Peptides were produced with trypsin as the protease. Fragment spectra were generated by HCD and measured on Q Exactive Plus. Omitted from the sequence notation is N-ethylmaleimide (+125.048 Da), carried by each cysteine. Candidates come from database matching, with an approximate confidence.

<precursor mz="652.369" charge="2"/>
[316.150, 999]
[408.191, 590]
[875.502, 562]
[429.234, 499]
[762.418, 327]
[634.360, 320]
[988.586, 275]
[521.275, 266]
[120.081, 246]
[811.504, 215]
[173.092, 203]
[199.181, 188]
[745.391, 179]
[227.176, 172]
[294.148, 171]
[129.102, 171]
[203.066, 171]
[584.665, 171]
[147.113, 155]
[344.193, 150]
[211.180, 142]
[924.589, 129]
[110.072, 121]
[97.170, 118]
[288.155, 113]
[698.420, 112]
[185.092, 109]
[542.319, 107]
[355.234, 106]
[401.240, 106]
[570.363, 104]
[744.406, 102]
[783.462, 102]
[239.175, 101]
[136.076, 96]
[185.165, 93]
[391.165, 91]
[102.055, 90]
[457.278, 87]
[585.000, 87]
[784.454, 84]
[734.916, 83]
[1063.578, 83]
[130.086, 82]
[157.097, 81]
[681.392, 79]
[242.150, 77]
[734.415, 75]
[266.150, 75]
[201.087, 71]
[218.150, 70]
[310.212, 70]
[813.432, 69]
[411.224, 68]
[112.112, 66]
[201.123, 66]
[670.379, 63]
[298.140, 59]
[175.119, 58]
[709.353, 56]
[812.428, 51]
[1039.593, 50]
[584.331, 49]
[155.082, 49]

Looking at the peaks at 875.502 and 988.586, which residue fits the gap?
The match is leucine or isoleucine (L/I): gap 113.084, residue mass 113.084.

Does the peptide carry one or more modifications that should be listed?
Yes. To report: oxidation on M10.

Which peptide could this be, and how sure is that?
SDILLQLLNM[+15.9949]K
Match probability: 99%
Competing matches: n/a

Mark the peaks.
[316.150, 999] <b3>
[408.191, 590] <y3>
[875.502, 562] <y7>
[429.234, 499] <b4>
[762.418, 327] <y6>
[634.360, 320] <y5>
[988.586, 275] <y8>
[521.275, 266] <y4>
[120.081, 246] <unassigned>
[811.504, 215] <y7-CH4SO>
[173.092, 203] <unassigned>
[199.181, 188] <int. IL-CO>
[745.391, 179] <y6-NH3>
[227.176, 172] <int. IL>
[294.148, 171] <y2>
[129.102, 171] <y1-H2O>
[203.066, 171] <b2>
[584.665, 171] <unassigned>
[147.113, 155] <y1>
[344.193, 150] <y3-CH4SO>
[211.180, 142] <unassigned>
[924.589, 129] <y8-CH4SO>
[110.072, 121] <unassigned>
[97.170, 118] <unassigned>
[288.155, 113] <a3>
[698.420, 112] <y6-CH4SO>
[185.092, 109] <unassigned>
[542.319, 107] <b5>
[355.234, 106] <int. LLQ>
[401.240, 106] <a4>
[570.363, 104] <y5-CH4SO>
[744.406, 102] <unassigned>
[783.462, 102] <b7>
[239.175, 101] <unassigned>
[136.076, 96] <unassigned>
[185.165, 93] <unassigned>
[391.165, 91] <y3-NH3>
[102.055, 90] <unassigned>
[457.278, 87] <y4-CH4SO>
[585.000, 87] <unassigned>
[784.454, 84] <unassigned>
[734.916, 83] <unassigned>
[1063.578, 83] <unassigned>
[130.086, 82] <y1-NH3>
[157.097, 81] <unassigned>
[681.392, 79] <unassigned>
[242.150, 77] <int. LQ>
[734.415, 75] <unassigned>
[266.150, 75] <unassigned>
[201.087, 71] <unassigned>
[218.150, 70] <unassigned>
[310.212, 70] <unassigned>
[813.432, 69] <unassigned>
[411.224, 68] <b4-H2O>
[112.112, 66] <unassigned>
[201.123, 66] <unassigned>
[670.379, 63] <b6>
[298.140, 59] <b3-H2O>
[175.119, 58] <unassigned>
[709.353, 56] <unassigned>
[812.428, 51] <unassigned>
[1039.593, 50] <unassigned>
[584.331, 49] <unassigned>
[155.082, 49] <unassigned>

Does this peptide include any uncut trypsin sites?
No missed sites.

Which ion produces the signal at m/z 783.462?
The peak at m/z 783.462 is assigned to b7, which represents the first 7 residues (SDILLQL), charge 1+.

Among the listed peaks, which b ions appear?
b2, b3, b4, b5, b6 and b7.